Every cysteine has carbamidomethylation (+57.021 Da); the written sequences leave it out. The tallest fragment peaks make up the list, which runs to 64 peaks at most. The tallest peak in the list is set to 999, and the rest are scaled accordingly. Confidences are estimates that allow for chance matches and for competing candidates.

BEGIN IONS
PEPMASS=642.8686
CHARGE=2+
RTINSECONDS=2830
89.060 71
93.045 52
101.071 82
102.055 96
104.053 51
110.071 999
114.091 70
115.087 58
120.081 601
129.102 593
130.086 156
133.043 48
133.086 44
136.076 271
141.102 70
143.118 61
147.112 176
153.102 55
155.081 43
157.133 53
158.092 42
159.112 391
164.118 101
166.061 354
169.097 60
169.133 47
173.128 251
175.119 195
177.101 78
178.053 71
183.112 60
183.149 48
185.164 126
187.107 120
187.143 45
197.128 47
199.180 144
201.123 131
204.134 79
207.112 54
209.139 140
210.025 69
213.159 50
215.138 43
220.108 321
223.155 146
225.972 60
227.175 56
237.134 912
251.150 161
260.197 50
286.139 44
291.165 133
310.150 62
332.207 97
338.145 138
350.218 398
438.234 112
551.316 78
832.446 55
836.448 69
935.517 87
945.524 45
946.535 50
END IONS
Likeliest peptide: VHLVGIDIFSGK
How sure: 0.99
Mods: none
Elemental formula: C60H97N15O16
Explained intensity: 56%
Protein's organism: Xenopus laevis
Annotated peaks: {"y1": 147.112, "y2": 204.134, "y3": 291.165, "y4": 438.234, "y5": 551.316, "y8": 836.448, "y9": 935.517, "b2": 237.134, "b3": 350.218, "y1-H2O": 129.102, "y1-NH3": 130.086, "y2-NH3": 187.107, "b3-H2O": 332.207, "a2": 209.139, "internal LV-CO": 185.164, "internal LV": 213.159, "internal HL-CO": 223.155, "internal HL": 251.150, "internal GID": 286.139, "imm H": 110.071, "imm F": 120.081}

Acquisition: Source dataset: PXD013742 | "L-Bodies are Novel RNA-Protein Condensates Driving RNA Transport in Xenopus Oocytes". Sample species: Xenopus laevis. Experimental condition: material: oocyte lysate, cross-linked, size-exclusion void-volume fractions; time: stage II oocyte. The digesting enzyme was trypsin. Measured on Q Exactive.